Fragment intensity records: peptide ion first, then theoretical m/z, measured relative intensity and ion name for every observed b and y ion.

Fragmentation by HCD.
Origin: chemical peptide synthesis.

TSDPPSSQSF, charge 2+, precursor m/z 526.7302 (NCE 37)
mz:166.086 int:999 label:y1+; mz:253.118 int:470 label:y2+; mz:189.087 int:130 label:b2+
mz:749.346 int:130 label:y7+; mz:304.114 int:120 label:b3+; mz:401.167 int:110 label:b4+
mz:498.219 int:90 label:b5+; mz:585.251 int:90 label:b6+; mz:672.284 int:90 label:b7+
mz:800.342 int:90 label:b8+; mz:652.294 int:50 label:y6+; mz:887.374 int:40 label:b9+
mz:381.177 int:20 label:y3+

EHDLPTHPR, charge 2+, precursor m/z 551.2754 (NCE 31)
mz:607.331 int:999 label:y5+; mz:835.442 int:509 label:y7+; mz:267.109 int:300 label:b2+
mz:382.136 int:290 label:b3+; mz:486.754 int:280 label:y8++; mz:720.415 int:220 label:y6+
mz:272.172 int:150 label:y2+; mz:495.220 int:120 label:b4+; mz:409.231 int:30 label:y3+
mz:510.278 int:30 label:y4+

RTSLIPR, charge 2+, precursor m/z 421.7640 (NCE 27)
mz:571.356 int:999 label:b5+; mz:686.420 int:601 label:y6+; mz:175.119 int:522 label:y1+
mz:272.172 int:261 label:y2+; mz:585.372 int:261 label:y5+; mz:458.272 int:250 label:b4+
mz:668.409 int:193 label:b6+; mz:498.340 int:79 label:y4+; mz:385.256 int:57 label:y3+
mz:258.156 int:34 label:b2+; mz:345.188 int:34 label:b3+; mz:334.708 int:23 label:b6++

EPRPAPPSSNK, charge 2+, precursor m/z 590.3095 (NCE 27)
mz:525.788 int:999 label:y10++; mz:629.325 int:60 label:y6+; mz:797.415 int:40 label:y8+
mz:1033.506 int:40 label:b10+; mz:147.113 int:30 label:y1+; mz:383.204 int:30 label:b3+
mz:551.294 int:30 label:b5+; mz:261.156 int:20 label:y2+; mz:348.188 int:20 label:y3+
mz:919.463 int:20 label:b9+

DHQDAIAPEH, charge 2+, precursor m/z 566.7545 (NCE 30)
mz:253.093 int:999 label:b2+; mz:382.172 int:879 label:y3+; mz:156.077 int:859 label:y1+
mz:453.209 int:310 label:y4+; mz:751.337 int:310 label:b7+; mz:752.357 int:310 label:y7+
mz:381.152 int:260 label:b3+; mz:680.300 int:260 label:b6+; mz:880.416 int:240 label:y8+
mz:496.179 int:170 label:b4+; mz:509.241 int:170 label:y9++; mz:285.119 int:120 label:y2+
mz:637.330 int:110 label:y6+; mz:977.432 int:70 label:b9+; mz:566.293 int:60 label:y5+

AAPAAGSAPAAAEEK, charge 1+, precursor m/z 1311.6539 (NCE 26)
mz:715.362 int:999 label:y7+; mz:1169.580 int:609 label:y13+; mz:597.299 int:180 label:b8+
mz:930.453 int:180 label:y10+; mz:786.399 int:160 label:y8+; mz:836.426 int:130 label:b11+
mz:1036.506 int:130 label:b13+; mz:907.463 int:120 label:b12+; mz:1001.490 int:120 label:y11+
mz:1165.548 int:110 label:b14+; mz:765.389 int:80 label:b10+; mz:873.431 int:80 label:y9+
mz:526.262 int:60 label:b7+; mz:547.272 int:60 label:y5+; mz:694.352 int:50 label:b9+
mz:382.208 int:30 label:b5+; mz:476.235 int:30 label:y4+; mz:240.134 int:20 label:b3+
mz:311.171 int:20 label:b4+; mz:439.230 int:20 label:b6+; mz:1072.527 int:20 label:y12+
mz:1240.617 int:20 label:y14+

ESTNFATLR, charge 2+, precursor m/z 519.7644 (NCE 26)
mz:460.288 int:999 label:y4+; mz:389.251 int:639 label:y3+; mz:607.356 int:549 label:y5+
mz:721.399 int:270 label:y6+; mz:822.447 int:200 label:y7+; mz:288.203 int:160 label:y2+
mz:175.119 int:140 label:y1+; mz:217.082 int:80 label:b2+; mz:411.727 int:70 label:y7++
mz:361.203 int:40 label:y6++; mz:579.241 int:40 label:b5+; mz:909.479 int:40 label:y8+
mz:432.173 int:20 label:b4+; mz:455.243 int:20 label:y8++; mz:304.182 int:10 label:y5++

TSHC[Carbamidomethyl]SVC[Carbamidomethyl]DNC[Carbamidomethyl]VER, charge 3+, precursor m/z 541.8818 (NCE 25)
mz:792.331 int:999 label:y6+; mz:563.261 int:949 label:y4+; mz:672.277 int:919 label:b6+
mz:403.230 int:839 label:y3+; mz:476.684 int:809 label:y7++; mz:952.361 int:699 label:y7+
mz:677.304 int:679 label:y5+; mz:304.162 int:539 label:y2+; mz:175.119 int:380 label:y1+
mz:474.171 int:360 label:b8++; mz:947.335 int:340 label:b8+; mz:573.209 int:330 label:b5+
mz:531.192 int:310 label:b9++; mz:336.642 int:290 label:b6++; mz:416.657 int:270 label:b7++
mz:611.208 int:190 label:b10++; mz:832.308 int:190 label:b7+; mz:339.155 int:140 label:y5++
mz:287.108 int:130 label:b5++

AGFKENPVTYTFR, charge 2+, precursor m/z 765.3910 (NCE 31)
mz:883.467 int:999 label:y7+; mz:1126.553 int:538 label:y9+; mz:997.510 int:519 label:y8+
mz:533.272 int:250 label:b5+; mz:647.315 int:250 label:b6+; mz:627.828 int:230 label:y10++
mz:687.346 int:192 label:y5+; mz:175.119 int:154 label:y1+; mz:586.298 int:135 label:y4+
mz:404.229 int:96 label:b4+; mz:423.235 int:96 label:y3+; mz:701.362 int:96 label:y11++
mz:786.414 int:77 label:y6+; mz:1254.648 int:77 label:y10+; mz:322.187 int:58 label:y2+
mz:729.872 int:58 label:y12++; mz:276.134 int:38 label:b3+; mz:744.367 int:38 label:b7+
mz:843.436 int:38 label:b8+; mz:944.484 int:19 label:b9+

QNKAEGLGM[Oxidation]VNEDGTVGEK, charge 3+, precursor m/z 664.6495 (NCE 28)
mz:948.427 int:999 label:y9+; mz:705.341 int:500 label:y7+; mz:834.384 int:480 label:y8+
mz:1047.495 int:370 label:y10+; mz:473.227 int:360 label:b9++; mz:333.177 int:290 label:y3+
mz:590.314 int:280 label:y6+; mz:798.410 int:130 label:b8+; mz:945.446 int:120 label:b9+
mz:399.709 int:100 label:b8++; mz:571.283 int:100 label:b5+; mz:522.761 int:80 label:b10++
mz:626.280 int:80 label:y12++; mz:741.389 int:80 label:b7+; mz:147.113 int:70 label:y1+
mz:597.769 int:70 label:y11++; mz:474.717 int:60 label:y9++; mz:524.251 int:60 label:y10++
mz:875.420 int:60 label:y17++; mz:243.109 int:50 label:b2+; mz:371.204 int:50 label:b3+
mz:579.782 int:50 label:b11++; mz:628.305 int:50 label:b6+; mz:644.304 int:50 label:b12++
mz:442.241 int:40 label:b4+; mz:711.332 int:40 label:y14++; mz:1044.514 int:40 label:b10+
mz:1251.552 int:40 label:y12+; mz:533.293 int:30 label:y5+; mz:1194.531 int:20 label:y11+
mz:276.155 int:10 label:y2+

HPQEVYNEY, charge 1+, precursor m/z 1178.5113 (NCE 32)
mz:235.119 int:999 label:b2+; mz:492.220 int:290 label:b4+; mz:591.289 int:230 label:b5+
mz:997.437 int:210 label:b8+; mz:1041.452 int:140 label:y8+; mz:363.178 int:120 label:b3+
mz:754.352 int:110 label:b6+; mz:868.395 int:70 label:b7+; mz:425.167 int:40 label:y3+
mz:588.230 int:40 label:y4+; mz:816.341 int:30 label:y6+; mz:311.124 int:20 label:y2+
mz:944.400 int:20 label:y7+; mz:182.081 int:10 label:y1+